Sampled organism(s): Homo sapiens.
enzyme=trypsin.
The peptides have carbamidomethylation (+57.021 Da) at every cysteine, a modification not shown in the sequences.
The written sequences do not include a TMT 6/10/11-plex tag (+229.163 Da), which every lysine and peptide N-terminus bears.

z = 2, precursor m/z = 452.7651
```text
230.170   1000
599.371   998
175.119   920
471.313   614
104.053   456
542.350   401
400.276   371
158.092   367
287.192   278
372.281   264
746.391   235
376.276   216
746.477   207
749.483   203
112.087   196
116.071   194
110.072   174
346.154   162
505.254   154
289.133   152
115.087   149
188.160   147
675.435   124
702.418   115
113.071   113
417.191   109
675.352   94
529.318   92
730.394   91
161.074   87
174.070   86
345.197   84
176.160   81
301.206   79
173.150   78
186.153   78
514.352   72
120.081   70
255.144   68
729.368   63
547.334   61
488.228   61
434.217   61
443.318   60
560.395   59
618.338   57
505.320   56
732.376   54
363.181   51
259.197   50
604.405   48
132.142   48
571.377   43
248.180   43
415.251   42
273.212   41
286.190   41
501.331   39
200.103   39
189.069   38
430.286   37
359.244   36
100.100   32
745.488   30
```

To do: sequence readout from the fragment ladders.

Precursor at m/z 452.7651 and 2+, hence neutral mass 903.516 Da.

Here is the y series, read from the C-terminus and starting from water plus a proton (19.018):
y1 175.119: +156.101 = R
y3 363.181: +188.062 = a gap that fits G + M, or S + T (order open)
y4 434.217: +71.036 = A
y5 505.254: +71.037 = A
y6 618.338: +113.084 = L/I
Remainder from the last y ion to MH+: 286.18 = G with the terminal +229.16

The b-ion series, read from the N-terminus, with a start of 1.007 (one proton):
b1 287.192: +286.185 = G with the terminal +229.16
b2 400.276: +113.084 = L/I
b3 471.313: +71.037 = A
b4 542.350: +71.037 = A
b5 599.371: +57.021 = G
Step from the final b ion to the whole peptide (MH+ - H2O): 287.14 = a gap that fits M + R, or T + W (order open)

Across the two ladders, b 599.371 to the complement of y 175.119: 131.04 = M

Spectrum assigned to GIAAGMR (calc. 903.516 Da). Telling L from I takes more than these masses.

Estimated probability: 0.99
Peak labels:
175.12,y1+
363.18,y3+
434.22,y4+
505.25,y5+
618.34,y6+
287.19,b1+
400.28,b2+
471.31,b3+
542.35,b4+
599.37,b5+
158.09,y1-NH3+
289.13,y2-NH3+
346.15,y3-NH3+
417.19,y4-NH3+
488.23,y5-NH3+
259.20,a1+
372.28,a2+
443.32,a3+
514.35,a4+
571.38,a5+
161.07,internal GM-CO
189.07,internal GM
200.10,internal AAG
104.05,immonium M
112.09,immonium R-NH3
230.17,cleaved tag